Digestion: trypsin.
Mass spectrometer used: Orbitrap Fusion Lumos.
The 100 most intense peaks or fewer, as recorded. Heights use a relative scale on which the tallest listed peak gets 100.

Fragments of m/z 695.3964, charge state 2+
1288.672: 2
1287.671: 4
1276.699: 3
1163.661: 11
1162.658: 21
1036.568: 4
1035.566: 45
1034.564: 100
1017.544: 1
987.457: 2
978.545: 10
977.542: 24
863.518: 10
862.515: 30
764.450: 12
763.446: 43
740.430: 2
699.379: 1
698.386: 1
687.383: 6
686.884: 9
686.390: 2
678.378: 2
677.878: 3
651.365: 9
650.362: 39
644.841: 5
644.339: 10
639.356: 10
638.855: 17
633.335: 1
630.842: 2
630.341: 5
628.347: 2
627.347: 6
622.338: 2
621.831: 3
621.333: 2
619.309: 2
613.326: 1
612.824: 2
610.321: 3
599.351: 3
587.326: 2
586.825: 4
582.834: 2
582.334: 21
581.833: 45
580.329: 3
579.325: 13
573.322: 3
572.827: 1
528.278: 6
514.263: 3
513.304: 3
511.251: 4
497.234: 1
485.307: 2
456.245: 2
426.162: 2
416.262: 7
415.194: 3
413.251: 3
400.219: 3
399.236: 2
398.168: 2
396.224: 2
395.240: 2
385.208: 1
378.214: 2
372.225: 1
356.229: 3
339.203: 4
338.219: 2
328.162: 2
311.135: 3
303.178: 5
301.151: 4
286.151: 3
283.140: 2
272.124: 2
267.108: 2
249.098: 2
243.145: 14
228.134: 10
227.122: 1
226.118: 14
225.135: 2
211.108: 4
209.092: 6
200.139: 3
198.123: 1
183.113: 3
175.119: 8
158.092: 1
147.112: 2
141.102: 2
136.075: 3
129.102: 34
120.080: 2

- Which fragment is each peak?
  175.119 (y1 +R) | 303.178 (y2 +Q) | 416.262 (y3 +I) | 579.325 (y4 +Y) | 650.362 (y5 +A) | 763.446 (y6 +I) | 862.515 (y7 +V) | 977.542 (y8 +D) | 1034.564 (y9 +G) | 1162.658 (y10 +K) | 581.833 (y10²⁺) | 1276.699 (y11 +N) | 638.855 (y11²⁺) | 228.134 (b2 +IN) | 356.229 (b3 +K) | 413.251 (b4 +G) | 528.278 (b5 +D) | 627.347 (b6 +V) | 740.430 (b7 +I) | 158.092 (y1-NH3) | 286.151 (y2-NH3) | 399.236 (y3-NH3) | 633.335 (y5-NH3) | 1017.544 (y9-NH3) | 572.827 (y10-H2O²⁺) | 573.322 (y10-NH3²⁺) | 630.341 (y11-NH3²⁺) | 211.108 (b2-NH3) | 338.219 (b3-H2O) | 339.203 (b3-NH3) | 395.240 (b4-H2O) | 396.224 (b4-NH3) | 511.251 (b5-NH3) | 610.321 (b6-NH3) | 200.139 (a2) | 599.351 (a6) | 686.390 (precursor-H2O²⁺) | 686.884 (precursor-NH3²⁺) | 243.145 (internal NK) | 272.124 (internal GDV) | 301.151 (internal KGD) | 385.208 (internal GDVI) | 400.219 (internal KGDV) | 415.194 (internal NKGD) | 136.075 (Imm-Y) | 580.329 (y4 iso1) | 582.334 (y10²⁺ iso1) | 582.834 (y10²⁺ iso2) | 628.347 (b6 iso1) | 630.842 (y11-NH3²⁺ iso1) | 639.356 (y11²⁺ iso1) | 651.365 (y5 iso1) | 687.383 (precursor-NH3²⁺ iso1) | 764.450 (y6 iso1) | 863.518 (y7 iso1) | 978.545 (y8 iso1) | 1035.566 (y9 iso1) | 1036.568 (y9 iso2) | 1163.661 (y10 iso1)

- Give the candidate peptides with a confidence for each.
  INKGDVIAYIQR, probability 99%

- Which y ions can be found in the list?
  y1, y2, y3, y4, y5, y6, y7, y8, y9, y10 and y11.

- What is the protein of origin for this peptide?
  Oxaloacetate decarboxylase (CTM50_11225, A0A1P8JK35), residues 577 to 588; number of other genes with the same peptide: 9.